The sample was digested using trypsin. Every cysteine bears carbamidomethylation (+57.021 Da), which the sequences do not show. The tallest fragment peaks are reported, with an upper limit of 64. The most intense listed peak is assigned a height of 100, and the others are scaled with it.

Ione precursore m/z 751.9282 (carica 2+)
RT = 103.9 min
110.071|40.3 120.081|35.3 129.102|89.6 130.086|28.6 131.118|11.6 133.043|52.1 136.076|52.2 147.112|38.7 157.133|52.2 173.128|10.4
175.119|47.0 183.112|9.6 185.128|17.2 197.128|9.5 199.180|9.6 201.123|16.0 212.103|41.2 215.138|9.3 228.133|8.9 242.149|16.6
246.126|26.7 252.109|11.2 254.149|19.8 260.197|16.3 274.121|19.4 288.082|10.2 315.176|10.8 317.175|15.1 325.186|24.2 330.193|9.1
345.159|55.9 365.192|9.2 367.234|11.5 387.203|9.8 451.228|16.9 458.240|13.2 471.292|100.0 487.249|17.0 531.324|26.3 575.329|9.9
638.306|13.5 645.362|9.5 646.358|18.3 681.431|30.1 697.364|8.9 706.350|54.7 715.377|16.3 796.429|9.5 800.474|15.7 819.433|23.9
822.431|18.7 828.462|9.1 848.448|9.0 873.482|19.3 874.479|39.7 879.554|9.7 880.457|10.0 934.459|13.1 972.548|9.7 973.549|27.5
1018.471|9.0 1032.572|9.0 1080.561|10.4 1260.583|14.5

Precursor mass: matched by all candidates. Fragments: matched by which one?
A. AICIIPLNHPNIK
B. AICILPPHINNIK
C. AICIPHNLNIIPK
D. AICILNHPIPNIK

Final answer: D, AICILNHPIPNIK. The number of matched b and y ions is 7 for A, 5 for B, 4 for C and 9 for D.

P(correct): 99%
Peak annotations:
  471.292 y4+
  129.102 y1-H2O+
  345.159 b3+
  157.133 a2+
  133.043 imm C(cam)
  110.071 imm H
  147.112 y1+
  681.431 y6+
  130.086 y1-NH3+
  325.186 int(IPN)
  822.431 b7+
  185.128 b2+
  260.197 y2+
  458.240 b4+
  387.203 int(ICI)
  365.192 int(LNH)
  1032.572 b9+